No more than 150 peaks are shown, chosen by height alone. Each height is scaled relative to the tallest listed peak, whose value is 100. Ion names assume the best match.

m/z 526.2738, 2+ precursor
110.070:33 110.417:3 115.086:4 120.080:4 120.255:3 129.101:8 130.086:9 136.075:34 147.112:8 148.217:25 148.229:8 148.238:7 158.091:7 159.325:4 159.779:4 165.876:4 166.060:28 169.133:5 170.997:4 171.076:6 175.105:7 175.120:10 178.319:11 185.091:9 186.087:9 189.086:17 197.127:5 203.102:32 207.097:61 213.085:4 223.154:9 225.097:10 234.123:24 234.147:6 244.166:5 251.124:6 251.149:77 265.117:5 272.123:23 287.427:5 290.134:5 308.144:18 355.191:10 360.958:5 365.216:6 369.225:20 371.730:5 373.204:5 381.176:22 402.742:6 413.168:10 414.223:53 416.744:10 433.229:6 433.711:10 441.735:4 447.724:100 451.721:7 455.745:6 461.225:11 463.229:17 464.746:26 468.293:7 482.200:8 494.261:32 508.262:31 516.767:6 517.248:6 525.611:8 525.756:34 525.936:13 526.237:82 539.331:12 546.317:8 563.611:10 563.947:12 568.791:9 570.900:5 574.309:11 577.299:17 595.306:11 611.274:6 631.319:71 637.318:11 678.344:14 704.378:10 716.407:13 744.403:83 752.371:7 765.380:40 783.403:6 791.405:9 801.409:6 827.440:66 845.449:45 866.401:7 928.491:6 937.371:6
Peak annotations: 207.097 y2 | 308.144 y3 | 251.149 b2 | 463.229 b4 | 631.319 b6 | 744.403 b7 | 845.449 b8 | 189.086 y2-H2O | 290.134 y3-H2O | 827.440 b8-H2O | 414.223 b8-H2O^2+ | 928.491 b9-H2O | 464.746 b9-H2O^2+ | 223.154 a2 | 716.407 a7 | 185.091 int(PD-CO) | 203.102 int(TT) | 213.085 int(PD) | 381.176 int(PDPA) | 494.261 int(PDPAI) | 595.306 int(PDPAIT) | 110.070 immonium H
Putative IDs:
1) IHPDPAITTS, 0.99
Modified residues: none; Molecular formula: C46H74N12O16; Cleavages seen: 5 of 9; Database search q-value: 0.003; Specificity: one end was not made by the enzyme

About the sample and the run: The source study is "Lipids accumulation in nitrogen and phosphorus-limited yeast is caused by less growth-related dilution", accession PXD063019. Species listed for the study: Yarrowia lipolytica and Rhodotorula toruloides. Sample conditions: strain: IFO0880; material: cells; method: label-free data-dependent acquisition, Orbitrap Fusion Lumos. Proteins were digested with trypsin. The experiment used HCD for fragmentation.